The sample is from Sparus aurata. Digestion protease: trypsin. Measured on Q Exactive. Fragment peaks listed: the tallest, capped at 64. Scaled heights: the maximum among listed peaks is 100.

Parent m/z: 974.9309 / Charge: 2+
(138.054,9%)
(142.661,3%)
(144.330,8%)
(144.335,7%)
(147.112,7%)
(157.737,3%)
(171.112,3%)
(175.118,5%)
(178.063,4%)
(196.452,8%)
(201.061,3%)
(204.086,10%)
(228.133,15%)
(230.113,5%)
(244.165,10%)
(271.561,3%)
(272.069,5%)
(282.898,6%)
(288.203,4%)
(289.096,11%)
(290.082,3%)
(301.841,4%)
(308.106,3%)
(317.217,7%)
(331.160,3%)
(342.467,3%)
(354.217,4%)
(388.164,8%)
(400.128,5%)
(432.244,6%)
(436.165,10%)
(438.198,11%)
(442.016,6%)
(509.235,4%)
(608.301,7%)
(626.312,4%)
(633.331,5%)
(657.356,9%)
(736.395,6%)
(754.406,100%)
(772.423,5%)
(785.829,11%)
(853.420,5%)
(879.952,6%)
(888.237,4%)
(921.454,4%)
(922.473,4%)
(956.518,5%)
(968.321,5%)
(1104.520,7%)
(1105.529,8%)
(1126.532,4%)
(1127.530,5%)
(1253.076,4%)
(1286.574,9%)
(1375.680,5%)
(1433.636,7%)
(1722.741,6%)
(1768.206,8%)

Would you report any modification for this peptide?
Yes. Modification list: carbamidomethylation on C3 and carbamidomethylation on C6.

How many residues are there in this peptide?
The peptide has 16 residues.

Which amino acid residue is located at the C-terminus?
Lysine (K)

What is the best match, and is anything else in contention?
1) VQC[Carbamidomethyl]QFC[Carbamidomethyl]EQDPPQDAVK (prob. 0.99)

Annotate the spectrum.
m/z 147.112: y1
m/z 228.133: b2
m/z 317.217: y3
m/z 388.164: b3
m/z 432.244: y4
m/z 436.165: int. C[Carbamidomethyl]QF
m/z 438.198: int. QDPP
m/z 509.235: int. PPQDA
m/z 608.301: int. PPQDAV
m/z 657.356: y6
m/z 736.395: y7-H2O
m/z 754.406: y7
m/z 1126.532: y10
m/z 1127.530: y10 isotope
m/z 1286.574: y11
m/z 1433.636: y12

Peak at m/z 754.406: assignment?
The peak at m/z 754.406 comes from y7, that is, the last 7 residues (PPQDAVK), charge 1+.

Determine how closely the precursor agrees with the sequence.
The calculated m/z is 974.9300, so the error is +0.9 ppm.

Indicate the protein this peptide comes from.
E3 ubiquitin-protein ligase Midline-1 (MID1, A0A671TMY2), residues 155 to 170.